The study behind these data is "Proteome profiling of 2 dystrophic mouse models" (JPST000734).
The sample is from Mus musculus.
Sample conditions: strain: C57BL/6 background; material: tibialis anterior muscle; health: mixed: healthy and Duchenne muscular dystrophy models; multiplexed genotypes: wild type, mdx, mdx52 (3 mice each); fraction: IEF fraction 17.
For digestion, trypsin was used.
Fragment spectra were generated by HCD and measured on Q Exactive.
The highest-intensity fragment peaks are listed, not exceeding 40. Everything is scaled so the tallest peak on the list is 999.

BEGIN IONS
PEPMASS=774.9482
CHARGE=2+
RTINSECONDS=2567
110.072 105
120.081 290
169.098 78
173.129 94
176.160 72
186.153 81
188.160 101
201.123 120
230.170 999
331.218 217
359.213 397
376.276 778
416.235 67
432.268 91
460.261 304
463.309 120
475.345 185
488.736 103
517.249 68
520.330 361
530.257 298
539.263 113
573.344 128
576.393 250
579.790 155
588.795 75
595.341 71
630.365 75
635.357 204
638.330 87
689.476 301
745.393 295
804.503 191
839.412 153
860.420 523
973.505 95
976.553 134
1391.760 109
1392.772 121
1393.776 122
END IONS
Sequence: (tmt)-ETLGDDITVK(tmt) (0.99)
Chemical formula: C62[13C]8H119N13[15N]2O23
Matched intensity: 64%
Protein: Signal peptide peptidase-like 2A (Sppl2a, Q9JJF9)
Annotated peaks: y1 +K(tmt) at 376.276 | y2 +V at 475.345 | y3 +T at 576.393 | y4 +I at 689.476 | y5 +D at 804.503 | y7 +GD at 976.553 | b1 +(tmt)-E at 359.213 | b2 +T at 460.261 | b3 +L at 573.344 | b4 +G at 630.365 | b5 +D at 745.393 | b6 +D at 860.420 | b7 +I at 973.505 | a1 at 331.218 | a2 at 432.268 | TV-CO internal at 173.129 | TV internal at 201.123 | intact tag at 230.170